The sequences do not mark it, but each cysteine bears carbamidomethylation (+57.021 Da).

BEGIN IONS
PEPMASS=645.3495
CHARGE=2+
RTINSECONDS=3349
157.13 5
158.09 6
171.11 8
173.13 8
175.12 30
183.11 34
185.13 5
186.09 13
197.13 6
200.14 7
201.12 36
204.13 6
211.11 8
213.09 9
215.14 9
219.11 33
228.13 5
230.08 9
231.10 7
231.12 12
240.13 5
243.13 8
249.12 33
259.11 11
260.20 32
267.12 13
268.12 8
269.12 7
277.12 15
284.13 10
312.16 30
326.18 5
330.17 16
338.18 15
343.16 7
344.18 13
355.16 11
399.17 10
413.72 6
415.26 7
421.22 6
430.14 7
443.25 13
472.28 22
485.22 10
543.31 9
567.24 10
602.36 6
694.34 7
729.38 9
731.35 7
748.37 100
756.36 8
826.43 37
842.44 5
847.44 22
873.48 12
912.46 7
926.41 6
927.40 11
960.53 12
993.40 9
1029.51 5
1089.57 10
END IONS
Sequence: VTELVPNGAAYR [secure, 99%]
Modified residues: none
Precursor mass error: +5.3 ppm
Cleavages seen: 6 of 11
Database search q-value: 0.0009
Order taken from the database: V1-T2, P6-A10
Marked peaks:
  175.12 y1+
  338.18 y2+
  748.37 y7+
  847.44 y8+
  960.53 y9+
  1089.57 y10+
  201.12 b2+
  443.25 b4+
  158.09 y1-NH3+
  731.35 y7-NH3+
  183.11 b2-H2O+
  312.16 b3-H2O+
  173.13 a2+
  415.26 a4+
  344.18 int TEL

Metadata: The digestion used trypsin. Mass spectrometer: Q Exactive.